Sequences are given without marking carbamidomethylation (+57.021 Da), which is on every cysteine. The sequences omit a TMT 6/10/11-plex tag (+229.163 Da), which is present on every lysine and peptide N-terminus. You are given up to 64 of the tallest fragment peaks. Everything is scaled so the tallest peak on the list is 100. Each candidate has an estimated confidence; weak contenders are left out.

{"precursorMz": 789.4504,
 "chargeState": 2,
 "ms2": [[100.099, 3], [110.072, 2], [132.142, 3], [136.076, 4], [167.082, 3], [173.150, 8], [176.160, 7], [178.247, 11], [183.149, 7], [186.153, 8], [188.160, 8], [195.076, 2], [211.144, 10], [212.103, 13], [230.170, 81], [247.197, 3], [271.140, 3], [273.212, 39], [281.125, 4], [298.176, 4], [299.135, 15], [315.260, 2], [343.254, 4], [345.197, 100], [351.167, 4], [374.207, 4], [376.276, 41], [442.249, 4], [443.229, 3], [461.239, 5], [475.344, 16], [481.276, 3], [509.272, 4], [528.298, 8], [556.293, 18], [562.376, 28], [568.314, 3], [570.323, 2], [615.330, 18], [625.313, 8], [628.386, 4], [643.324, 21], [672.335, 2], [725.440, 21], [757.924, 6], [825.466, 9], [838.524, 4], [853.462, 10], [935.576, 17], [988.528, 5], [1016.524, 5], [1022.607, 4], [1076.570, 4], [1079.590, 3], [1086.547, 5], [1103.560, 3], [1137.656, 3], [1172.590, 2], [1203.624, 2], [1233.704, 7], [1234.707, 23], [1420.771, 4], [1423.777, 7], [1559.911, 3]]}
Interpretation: DPNSPLYSVK
Estimated confidence: 99%
Alternatives: none in contention
Mods: only the fixed ones
Elemental formula: C66[13C]8H118N14[15N]2O21
Calculated monoisotopic mass: 1576.8867 Da
Precursor mass error: -0.3 ppm
Matched intensity: 73%
Bond coverage: 9 of 9
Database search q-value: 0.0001
Precursor neutral mass: 1576.886 Da
Order not fixed by the main ion series: none
Explained peaks:
| m/z | ion |
|---|---|
| 345.197 | b1 |
| 230.170 | whole tag |
| 376.276 | y1 |
| 562.376 | y3 |
| 725.440 | y4 |
| 643.324 | b4 |
| 556.293 | b3 |
| 615.330 | a4 |
| 935.576 | y6 |
| 475.344 | y2 |
| 299.135 | internal-PNS |
| 212.103 | internal-PN |
| 853.462 | b6 |
| 211.144 | internal-PL |
| 825.466 | a6 |
| 528.298 | a3 |
| 625.313 | b4-H2O |
| 1233.704 | y9 |
| 183.149 | internal-PL-CO |
| 1016.524 | b7 |
| 461.239 | internal-SPLY |
| 988.528 | a7 |
| 1022.607 | y7 |
| 442.249 | b2 |
| 136.076 | Imm-Y |
| 374.207 | internal-PLY |
| 838.524 | y5 |
| 509.272 | internal-PNSPL |
| 298.176 | internal-SPL |
| 281.125 | internal-PNS-H2O |
| 1103.560 | b8 |
| 672.335 | internal-PNSPLY |

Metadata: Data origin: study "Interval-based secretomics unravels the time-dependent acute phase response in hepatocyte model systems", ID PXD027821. Taxon: Homo sapiens. Experimental condition: material: secretome (cell culture supernatant). The digestion used trypsin. The mass spectrometer was Q Exactive.